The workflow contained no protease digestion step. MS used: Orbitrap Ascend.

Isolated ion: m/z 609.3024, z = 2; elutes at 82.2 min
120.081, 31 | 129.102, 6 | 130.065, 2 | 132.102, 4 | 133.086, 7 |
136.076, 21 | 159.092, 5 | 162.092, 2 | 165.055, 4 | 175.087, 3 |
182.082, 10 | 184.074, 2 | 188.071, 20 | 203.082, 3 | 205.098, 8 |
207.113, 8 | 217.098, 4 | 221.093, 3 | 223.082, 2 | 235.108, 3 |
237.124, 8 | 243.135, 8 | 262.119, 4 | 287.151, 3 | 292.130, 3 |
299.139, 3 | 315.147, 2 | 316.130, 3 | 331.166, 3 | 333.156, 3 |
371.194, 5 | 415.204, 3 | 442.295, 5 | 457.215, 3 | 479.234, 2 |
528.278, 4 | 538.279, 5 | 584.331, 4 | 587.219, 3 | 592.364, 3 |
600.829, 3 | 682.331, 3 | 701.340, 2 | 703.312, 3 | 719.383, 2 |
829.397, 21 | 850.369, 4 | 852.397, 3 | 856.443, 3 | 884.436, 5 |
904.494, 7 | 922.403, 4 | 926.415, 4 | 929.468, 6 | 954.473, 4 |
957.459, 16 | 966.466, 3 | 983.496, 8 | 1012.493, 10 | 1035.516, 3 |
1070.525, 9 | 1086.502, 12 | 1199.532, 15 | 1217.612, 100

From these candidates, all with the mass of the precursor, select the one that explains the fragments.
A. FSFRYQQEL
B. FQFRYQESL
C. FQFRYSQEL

Option A, FSFRYQQEL. Series b and y, matched ions: 11 for A, 3 for B and 7 for C.

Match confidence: 0.99
Fragment assignments: imm F = 120.08, y1 = 132.10, imm Y = 136.08, a2 = 207.11, b2-H2O = 217.10, b2 = 235.11, y2-H2O = 243.14, y3-H2O = 371.19, b6++ = 415.20, b7++ = 479.23, b4 = 538.28, b5 = 701.34, b6 = 829.40, a7 = 929.47, b7 = 957.46, y7-NH3 = 966.47, y7 = 983.50, y8 = 1070.53, b8 = 1086.50